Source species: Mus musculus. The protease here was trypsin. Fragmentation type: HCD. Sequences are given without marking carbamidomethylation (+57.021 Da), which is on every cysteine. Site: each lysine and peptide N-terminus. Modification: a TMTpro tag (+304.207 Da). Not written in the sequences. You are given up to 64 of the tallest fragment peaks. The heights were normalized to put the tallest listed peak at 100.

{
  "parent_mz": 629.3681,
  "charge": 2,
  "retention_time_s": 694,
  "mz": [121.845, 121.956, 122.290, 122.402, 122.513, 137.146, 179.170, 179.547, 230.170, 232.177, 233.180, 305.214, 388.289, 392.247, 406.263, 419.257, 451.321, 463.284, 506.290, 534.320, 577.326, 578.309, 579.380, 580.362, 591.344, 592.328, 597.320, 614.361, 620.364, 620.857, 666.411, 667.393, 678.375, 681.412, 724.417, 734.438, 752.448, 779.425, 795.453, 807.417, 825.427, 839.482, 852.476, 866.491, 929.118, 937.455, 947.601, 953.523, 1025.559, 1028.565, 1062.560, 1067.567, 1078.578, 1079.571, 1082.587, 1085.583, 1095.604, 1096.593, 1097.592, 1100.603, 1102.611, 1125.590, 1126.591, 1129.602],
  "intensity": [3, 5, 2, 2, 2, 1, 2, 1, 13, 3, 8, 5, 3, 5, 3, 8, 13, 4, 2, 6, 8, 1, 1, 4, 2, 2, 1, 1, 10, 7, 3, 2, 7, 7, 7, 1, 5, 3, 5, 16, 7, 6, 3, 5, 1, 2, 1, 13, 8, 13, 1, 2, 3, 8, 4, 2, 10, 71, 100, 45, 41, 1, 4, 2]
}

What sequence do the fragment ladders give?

The precursor ion (m/z 629.3681, charge 2+) has a neutral mass of 1256.722 Da.

Start at 19.018 (water plus a proton) and follow the y series from the C-terminus:
y1 451.321: +432.303 = K(+304.21)
y2 580.362: +129.041 = E
y3 667.393: +87.031 = S
y4 724.417: +57.024 = G
y5 795.453: +71.036 = A
y6 866.491: +71.038 = A
Step from the last y ion to MH+: 391.24 = S with the terminal +304.21

b ladder, starting at 1.007 for a proton, read from the N-terminus:
b1 392.247: +391.240 = S with the terminal +304.21
b2 463.284: +71.037 = A
b3 534.320: +71.036 = A
b4 591.344: +57.024 = G
b5 678.375: +87.031 = S
b6 807.417: +129.042 = E
Subtract the last b ion from the whole peptide (MH+, less water): 432.30 = K(+304.21)

It matches SAAGSEK, which is 1256.722 Da by calculation.

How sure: near certain
Annotated peaks: 305.214 = tag ion, 392.247 = b1, 451.321 = y1, 463.284 = b2, 534.320 = b3, 580.362 = y2, 591.344 = b4, 620.364 = p-18(2+), 620.857 = p-17(2+), 667.393 = y3, 678.375 = b5, 724.417 = y4, 779.425 = a6, 795.453 = y5, 807.417 = b6, 866.491 = y6